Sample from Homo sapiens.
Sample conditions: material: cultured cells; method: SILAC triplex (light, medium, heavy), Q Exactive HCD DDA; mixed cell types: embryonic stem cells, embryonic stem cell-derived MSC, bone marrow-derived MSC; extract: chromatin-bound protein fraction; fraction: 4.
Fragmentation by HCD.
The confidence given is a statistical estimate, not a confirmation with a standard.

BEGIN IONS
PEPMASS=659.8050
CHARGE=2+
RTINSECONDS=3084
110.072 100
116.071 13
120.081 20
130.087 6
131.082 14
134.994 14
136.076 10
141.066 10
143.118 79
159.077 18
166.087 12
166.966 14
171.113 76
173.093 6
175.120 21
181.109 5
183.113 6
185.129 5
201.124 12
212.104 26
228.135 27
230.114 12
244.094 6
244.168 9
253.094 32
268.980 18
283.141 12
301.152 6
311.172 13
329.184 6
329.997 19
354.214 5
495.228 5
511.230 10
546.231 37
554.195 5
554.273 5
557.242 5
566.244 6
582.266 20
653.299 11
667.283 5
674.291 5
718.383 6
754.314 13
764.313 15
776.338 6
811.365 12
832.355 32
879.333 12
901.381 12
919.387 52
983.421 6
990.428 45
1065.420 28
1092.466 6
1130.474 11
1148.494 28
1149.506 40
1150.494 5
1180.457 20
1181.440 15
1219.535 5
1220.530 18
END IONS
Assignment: VAGTASGTQHAGDF [99%]
Modified residues: none
Molecular formula: C55H83N17O21
Calculated mass: 1317.5949 Da
Error: +0.4 ppm
Intensity explained: 63%
Cleavages seen: 9 of 13
Neutral mass: 1317.595 Da
Residues the ladder does not order: G7-T8, H10-D13
Fragment assignments:
  110.07 immonium H
  120.08 immonium F
  131.08 GT-CO internal
  141.07 GT-H2O internal
  143.12 a2
  159.08 GT internal
  166.09 y1
  171.11 b2
  173.09 TA internal
  212.10 TQ-H2O internal
  228.14 b3
  230.11 TQ internal
  244.09 AGD internal
  301.15 AGTA internal
  311.17 b4-H2O
  329.18 b4
  511.23 b12-NH3 2+
  546.23 y5
  566.24 y12-NH3 2+
  674.29 y6
  832.36 y8
  901.38 y9-H2O
  919.39 y9
  990.43 y10
  1130.47 y12-H2O
  1148.49 y12
  1149.51 y12 iso1
  1219.54 y13